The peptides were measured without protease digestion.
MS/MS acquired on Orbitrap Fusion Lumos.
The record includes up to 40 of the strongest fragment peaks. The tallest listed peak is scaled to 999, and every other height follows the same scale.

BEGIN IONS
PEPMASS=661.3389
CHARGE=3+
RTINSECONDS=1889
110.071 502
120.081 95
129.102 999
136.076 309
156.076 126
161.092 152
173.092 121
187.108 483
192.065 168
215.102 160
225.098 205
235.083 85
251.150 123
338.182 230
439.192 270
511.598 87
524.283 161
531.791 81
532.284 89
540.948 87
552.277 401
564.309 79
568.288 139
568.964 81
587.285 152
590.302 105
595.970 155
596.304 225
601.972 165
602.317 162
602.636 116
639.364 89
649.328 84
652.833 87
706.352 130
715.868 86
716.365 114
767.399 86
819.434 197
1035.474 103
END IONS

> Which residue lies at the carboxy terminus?
A (alanine).

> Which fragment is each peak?
  161.092 y2
  1035.474 y10
  715.868 y14²⁺
  215.102 b2
  439.192 b4
  552.277 b5
  649.328 b6
  706.352 b7
  819.434 b8
  187.108 a2
  524.283 a5
  173.092 int TA
  225.098 int SH
  251.150 int HL
  338.182 int SHL
  110.071 imm(H)
  136.076 imm(Y)
  716.365 y14²⁺+i

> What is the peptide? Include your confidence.
DVSHLPGIKDAYVHSTTAA
P(correct): 99%
Runners-up: none in contention

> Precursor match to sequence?
m/z (calc) = 661.3374; error = +2.2 ppm.

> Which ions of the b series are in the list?
b2, b4, b5, b6, b7 and b8.